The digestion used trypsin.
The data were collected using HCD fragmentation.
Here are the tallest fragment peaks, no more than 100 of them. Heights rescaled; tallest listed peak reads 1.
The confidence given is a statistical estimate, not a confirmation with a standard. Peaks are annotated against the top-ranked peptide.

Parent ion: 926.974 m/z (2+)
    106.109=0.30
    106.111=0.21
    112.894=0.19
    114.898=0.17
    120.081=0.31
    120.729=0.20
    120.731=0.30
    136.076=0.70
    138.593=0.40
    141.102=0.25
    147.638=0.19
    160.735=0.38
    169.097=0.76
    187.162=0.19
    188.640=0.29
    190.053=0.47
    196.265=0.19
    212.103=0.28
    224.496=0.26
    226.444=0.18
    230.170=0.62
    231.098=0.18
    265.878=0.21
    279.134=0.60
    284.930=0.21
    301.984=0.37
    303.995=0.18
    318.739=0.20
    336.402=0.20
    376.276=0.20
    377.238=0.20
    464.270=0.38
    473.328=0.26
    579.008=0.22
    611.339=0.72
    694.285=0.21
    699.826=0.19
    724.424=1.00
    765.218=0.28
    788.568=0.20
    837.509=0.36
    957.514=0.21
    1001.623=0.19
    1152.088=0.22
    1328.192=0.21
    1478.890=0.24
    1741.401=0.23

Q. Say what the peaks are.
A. 279.134: y2 +PY; 377.238: b1 +[TMT6plex]-F; 464.270: b2 +S; 611.339: b3 +F; 724.424: b4 +L; 837.509: b5 +L; 120.081: imm(F); 136.076: imm(Y); 230.170: intact tag

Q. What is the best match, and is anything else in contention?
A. [TMT6plex]-FSFLLPANEYYPY
How sure: 99%

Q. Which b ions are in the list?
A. b1, b2, b3, b4 and b5.

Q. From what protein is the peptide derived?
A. Protein suppressor of white apricot (su(w[a]), P12297), residues 510 to 522.

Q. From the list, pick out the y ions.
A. y2.